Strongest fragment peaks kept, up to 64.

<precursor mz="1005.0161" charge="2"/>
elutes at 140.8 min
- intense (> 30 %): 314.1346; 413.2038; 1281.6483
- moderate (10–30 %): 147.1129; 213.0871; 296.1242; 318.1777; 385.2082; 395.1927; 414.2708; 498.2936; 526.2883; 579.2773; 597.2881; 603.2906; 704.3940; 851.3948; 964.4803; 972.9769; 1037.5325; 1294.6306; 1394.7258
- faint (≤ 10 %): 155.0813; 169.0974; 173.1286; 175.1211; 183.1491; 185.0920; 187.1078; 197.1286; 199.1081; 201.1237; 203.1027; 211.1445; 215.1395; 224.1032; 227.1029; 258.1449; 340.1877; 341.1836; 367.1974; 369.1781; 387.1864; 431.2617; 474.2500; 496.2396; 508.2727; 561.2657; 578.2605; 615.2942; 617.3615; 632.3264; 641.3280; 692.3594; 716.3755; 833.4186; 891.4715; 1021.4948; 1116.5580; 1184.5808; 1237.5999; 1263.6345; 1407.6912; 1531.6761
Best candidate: TTPDTVIPFGFESK(cm)IGGGK
Confidence: 75%
Precursor neutral mass: 2008.018 Da
Ions assigned: 147.1129 is y1+, 185.0920 is b2-H2O+, 187.1078 is y2-NH3+, 203.1027 is b2+, 296.1242 is internal TPD-H2O, 314.1346 is internal TPD, 318.1777 is y4+, 413.2038 is internal PDTV, 431.2617 is y5+, 526.2883 is internal PDTVI, 578.2605 is internal PFGFE, 597.2881 is b6-H2O+, 615.2942 is b6+, 617.3615 is y6+, 632.3264 is y12-H2O++, 641.3280 is y12++, 704.3940 is y7+, 1037.5325 is y10+, 1263.6345 is y12-H2O+, 1281.6483 is y12+, 1394.7258 is y13+

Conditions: The study covers Caenorhabditis elegans and Homo sapiens. Proteolysis was carried out with trypsin. Which instrument and fragmentation? Q Exactive HF and HCD.